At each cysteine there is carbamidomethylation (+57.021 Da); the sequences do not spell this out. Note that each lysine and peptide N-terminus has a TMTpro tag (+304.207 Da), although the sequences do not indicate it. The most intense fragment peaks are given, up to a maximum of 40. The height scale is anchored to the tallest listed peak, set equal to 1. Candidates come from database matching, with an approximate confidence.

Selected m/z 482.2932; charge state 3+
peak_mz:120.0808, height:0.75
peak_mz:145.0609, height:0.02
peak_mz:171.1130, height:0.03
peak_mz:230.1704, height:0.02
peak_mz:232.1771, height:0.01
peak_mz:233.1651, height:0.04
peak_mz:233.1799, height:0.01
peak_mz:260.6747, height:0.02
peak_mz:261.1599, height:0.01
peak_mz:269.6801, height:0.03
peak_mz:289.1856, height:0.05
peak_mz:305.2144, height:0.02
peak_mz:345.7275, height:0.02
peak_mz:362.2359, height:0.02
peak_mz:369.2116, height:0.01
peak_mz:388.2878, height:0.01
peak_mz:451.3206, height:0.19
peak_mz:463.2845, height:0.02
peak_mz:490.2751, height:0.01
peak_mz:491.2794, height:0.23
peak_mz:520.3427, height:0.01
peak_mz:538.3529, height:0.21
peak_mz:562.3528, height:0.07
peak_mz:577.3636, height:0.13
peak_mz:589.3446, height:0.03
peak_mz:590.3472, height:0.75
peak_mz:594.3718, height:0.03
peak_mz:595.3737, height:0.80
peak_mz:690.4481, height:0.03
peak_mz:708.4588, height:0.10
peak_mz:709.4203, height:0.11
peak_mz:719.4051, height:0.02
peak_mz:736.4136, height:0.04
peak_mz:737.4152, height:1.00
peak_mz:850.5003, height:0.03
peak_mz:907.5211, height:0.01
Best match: GEVFIGSK
Match confidence: very strong
Chemical formula: C54[13C]14H111N11[15N]4O18
Theoretical neutral mass: 1443.8583 Da
Precursor mass error: -0.3 ppm
Intensity explained: 96%
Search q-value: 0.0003
Taxon: Mus musculus
Order not fixed by the main ion series: none
Assignments:
* 120.0808 = immonium F
* 145.0609 = internal-GS
* 171.1130 = internal-IG
* 233.1651 = internal-FI-CO
* 260.6747 = y2-H2O^2+
* 261.1599 = internal-FI
* 269.6801 = y2^2+
* 289.1856 = y3-H2O^2+
* 305.2144 = intact tag
* 345.7275 = y4-H2O^2+
* 362.2359 = b1
* 451.3206 = y1
* 463.2845 = a2
* 491.2794 = b2
* 520.3427 = y2-H2O
* 538.3529 = y2
* 562.3528 = a3
* 577.3636 = y3-H2O
* 590.3472 = b3
* 595.3737 = y3
* 690.4481 = y4-H2O
* 708.4588 = y4
* 709.4203 = a4
* 719.4051 = b4-H2O
* 737.4152 = b4
* 850.5003 = b5
* 907.5211 = b6

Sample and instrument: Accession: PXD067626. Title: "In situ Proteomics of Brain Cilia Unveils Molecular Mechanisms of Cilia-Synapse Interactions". The sample under study is from Mus musculus. The sample: extract: streptavidin-enriched biotinylated proteins; fraction: fraction 7. Enzyme: trypsin. Fragmentation technique: HCD.